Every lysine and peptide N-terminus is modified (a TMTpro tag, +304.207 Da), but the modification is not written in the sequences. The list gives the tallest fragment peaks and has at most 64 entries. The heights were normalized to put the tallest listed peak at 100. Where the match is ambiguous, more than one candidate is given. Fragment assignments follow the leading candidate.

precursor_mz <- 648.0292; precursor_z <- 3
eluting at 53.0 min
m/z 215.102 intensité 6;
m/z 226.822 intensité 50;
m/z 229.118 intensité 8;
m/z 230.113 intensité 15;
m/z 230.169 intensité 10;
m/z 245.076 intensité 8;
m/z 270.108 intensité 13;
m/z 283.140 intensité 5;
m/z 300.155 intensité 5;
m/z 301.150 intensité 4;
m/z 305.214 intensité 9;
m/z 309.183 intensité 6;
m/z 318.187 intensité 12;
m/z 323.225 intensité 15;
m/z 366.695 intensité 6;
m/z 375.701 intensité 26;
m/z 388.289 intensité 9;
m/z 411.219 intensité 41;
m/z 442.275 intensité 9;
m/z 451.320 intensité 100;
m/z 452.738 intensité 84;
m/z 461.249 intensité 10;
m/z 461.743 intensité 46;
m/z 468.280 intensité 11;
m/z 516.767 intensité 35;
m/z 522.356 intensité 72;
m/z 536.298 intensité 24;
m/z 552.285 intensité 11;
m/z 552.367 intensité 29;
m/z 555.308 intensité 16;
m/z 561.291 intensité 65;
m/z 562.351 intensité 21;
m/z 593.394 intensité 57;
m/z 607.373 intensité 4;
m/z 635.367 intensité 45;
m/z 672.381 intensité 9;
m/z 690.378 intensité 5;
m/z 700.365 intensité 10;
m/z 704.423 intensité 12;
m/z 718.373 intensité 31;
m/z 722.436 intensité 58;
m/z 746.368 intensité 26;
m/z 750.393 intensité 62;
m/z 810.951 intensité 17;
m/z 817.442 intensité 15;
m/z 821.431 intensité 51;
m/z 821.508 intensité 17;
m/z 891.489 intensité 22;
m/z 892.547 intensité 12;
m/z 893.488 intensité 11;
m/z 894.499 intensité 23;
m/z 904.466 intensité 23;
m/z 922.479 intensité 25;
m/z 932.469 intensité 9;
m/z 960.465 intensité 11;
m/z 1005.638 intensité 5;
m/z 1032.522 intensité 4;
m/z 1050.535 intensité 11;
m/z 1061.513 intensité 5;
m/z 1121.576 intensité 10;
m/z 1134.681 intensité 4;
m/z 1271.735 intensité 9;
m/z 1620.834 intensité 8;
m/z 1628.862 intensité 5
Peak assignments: 215.10 is internal VD, 229.12 is internal VE, 230.11 is internal TQ, 283.14 is internal ATQ-H2O, 300.16 is internal AVE, 301.15 is internal ATQ, 305.21 is tag ion, 451.32 is y1, 522.36 is y2, 536.30 is b3, 593.39 is y3, 607.37 is a4, 635.37 is b4, 704.42 is y4-H2O, 722.44 is y4, 750.39 is b5, 821.43 is b6, 821.51 is y5, 892.55 is y6, 904.47 is b7-H2O, 922.48 is b7, 1032.52 is b8-H2O, 1050.54 is b8, 1121.58 is b9
Candidate: GSSVDATQAVEAAK
Match probability: 0.99
Modified residues: only the fixed ones; Monoisotopic mass: 1941.0664 Da; Precursor mass error: -0.3 ppm; Intensity explained: 46%

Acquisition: The analysed material came from Bdellovibrio bacteriovorus HD100. The sample was digested using trypsin. Data acquired on Orbitrap Fusion Lumos.